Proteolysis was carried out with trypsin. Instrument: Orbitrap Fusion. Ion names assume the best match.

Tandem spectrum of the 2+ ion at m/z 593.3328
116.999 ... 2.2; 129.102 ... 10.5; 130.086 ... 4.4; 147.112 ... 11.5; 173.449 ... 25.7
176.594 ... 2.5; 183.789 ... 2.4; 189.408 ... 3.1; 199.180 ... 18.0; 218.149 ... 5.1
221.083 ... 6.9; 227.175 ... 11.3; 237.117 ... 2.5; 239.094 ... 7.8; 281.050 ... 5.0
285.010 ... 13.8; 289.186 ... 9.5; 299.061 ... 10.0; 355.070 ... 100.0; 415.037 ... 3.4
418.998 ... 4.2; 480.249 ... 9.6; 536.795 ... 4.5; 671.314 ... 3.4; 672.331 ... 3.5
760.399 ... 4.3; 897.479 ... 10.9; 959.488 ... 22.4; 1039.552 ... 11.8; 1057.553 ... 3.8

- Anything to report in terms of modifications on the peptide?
  Negative.

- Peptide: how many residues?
  Peptide length = 11 residues.

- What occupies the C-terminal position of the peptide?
  That is lysine (K).

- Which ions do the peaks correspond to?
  [(147.11, "y1"), (218.15, "y2"), (289.19, "y3"), (760.40, "y7"), (959.49, "y9"), (480.25, "y9++"), (536.80, "y10++"), (227.18, "b2"), (897.48, "b8"), (1039.55, "b10"), (129.10, "y1-H2O"), (130.09, "y1-NH3"), (672.33, "y6-NH3"), (199.18, "a2")]

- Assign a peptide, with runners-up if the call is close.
  IIAQAREDAAK
Confidence: 99%

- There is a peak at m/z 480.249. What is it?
  m/z 480.249 corresponds to y9++, i.e. the last 9 residues (AQAREDAAK), charge 2+.